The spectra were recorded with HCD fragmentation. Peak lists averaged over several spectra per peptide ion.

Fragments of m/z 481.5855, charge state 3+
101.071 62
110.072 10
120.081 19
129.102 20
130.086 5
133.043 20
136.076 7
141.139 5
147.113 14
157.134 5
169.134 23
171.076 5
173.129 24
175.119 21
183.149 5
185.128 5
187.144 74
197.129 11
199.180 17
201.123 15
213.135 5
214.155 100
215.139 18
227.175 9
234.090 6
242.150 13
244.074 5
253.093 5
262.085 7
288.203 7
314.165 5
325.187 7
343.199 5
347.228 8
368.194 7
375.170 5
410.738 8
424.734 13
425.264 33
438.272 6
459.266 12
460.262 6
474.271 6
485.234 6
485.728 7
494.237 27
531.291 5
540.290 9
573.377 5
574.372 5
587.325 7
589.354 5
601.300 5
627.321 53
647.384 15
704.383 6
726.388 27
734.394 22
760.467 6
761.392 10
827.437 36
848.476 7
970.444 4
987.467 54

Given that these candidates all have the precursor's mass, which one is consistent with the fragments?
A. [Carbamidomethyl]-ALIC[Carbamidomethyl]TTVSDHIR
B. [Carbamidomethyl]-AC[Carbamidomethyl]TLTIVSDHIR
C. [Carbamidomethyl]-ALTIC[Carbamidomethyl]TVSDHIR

(C)
Matched b and y ions stand at 11 for A, 8 for B and 14 for C.

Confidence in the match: firm, 99%
Fragment assignments: y1 (175.119); y2 (288.203); y3 (425.264); y3(2+) (213.135); y4 (540.290); y5 (627.321); y5(2+) (314.165); y6 (726.388); y7 (827.437); y8 (987.467); y8(2+) (494.237); y10(2+) (601.300); b2 (242.150); b3 (343.199); y8-17 (970.444); y8-18(2+) (485.234); y8-17(2+) (485.728); b3-18 (325.187); b4-18 (438.272); a1 (101.071); a2 (214.155); internal TV-28 (173.129); internal LT-28 (187.144); internal LT-18 (197.129); internal TV (201.123); internal LT (215.139); internal C[Carbamidomethyl]T-28 (234.090); internal C[Carbamidomethyl]T-18 (244.074); internal DH (253.093); internal C[Carbamidomethyl]T (262.085); internal TIC[Carbamidomethyl] (375.170); Imm-H (110.072); Imm-C(cam) (133.043)